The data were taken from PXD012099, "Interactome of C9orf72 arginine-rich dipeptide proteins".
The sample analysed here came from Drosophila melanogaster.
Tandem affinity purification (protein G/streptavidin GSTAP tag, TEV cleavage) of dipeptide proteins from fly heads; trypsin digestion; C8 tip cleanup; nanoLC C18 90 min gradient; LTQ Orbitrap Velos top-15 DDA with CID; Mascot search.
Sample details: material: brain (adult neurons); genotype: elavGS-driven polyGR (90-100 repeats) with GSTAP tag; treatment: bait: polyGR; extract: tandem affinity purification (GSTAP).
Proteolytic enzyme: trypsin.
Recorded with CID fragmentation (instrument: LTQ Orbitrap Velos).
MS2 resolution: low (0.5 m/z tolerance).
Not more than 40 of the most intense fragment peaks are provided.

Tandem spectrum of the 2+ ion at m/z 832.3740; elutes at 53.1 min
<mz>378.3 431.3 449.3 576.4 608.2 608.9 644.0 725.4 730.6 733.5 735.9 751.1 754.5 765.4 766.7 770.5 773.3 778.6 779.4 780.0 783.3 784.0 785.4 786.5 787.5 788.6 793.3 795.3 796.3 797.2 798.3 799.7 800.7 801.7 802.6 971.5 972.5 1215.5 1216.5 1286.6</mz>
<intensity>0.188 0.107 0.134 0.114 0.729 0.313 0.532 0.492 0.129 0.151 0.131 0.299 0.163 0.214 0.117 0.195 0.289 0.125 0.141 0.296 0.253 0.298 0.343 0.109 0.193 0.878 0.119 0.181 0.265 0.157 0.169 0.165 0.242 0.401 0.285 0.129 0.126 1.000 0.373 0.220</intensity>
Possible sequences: {"TLYAPFE[Carbamidomethyl]C[Carbamidomethyl]TTTM[Oxidation]R": 0.40}
Labelled peaks: 378.3 b3, 431.3 b4-18, 449.3 b4, 608.2 y9^2 or y5-17, 644.0 y10^2, 725.4 y11^2, 785.4 y6, 786.5 y6 isotope, 971.5 y7, 1215.5 y9, 1216.5 y9 isotope, 1286.6 y10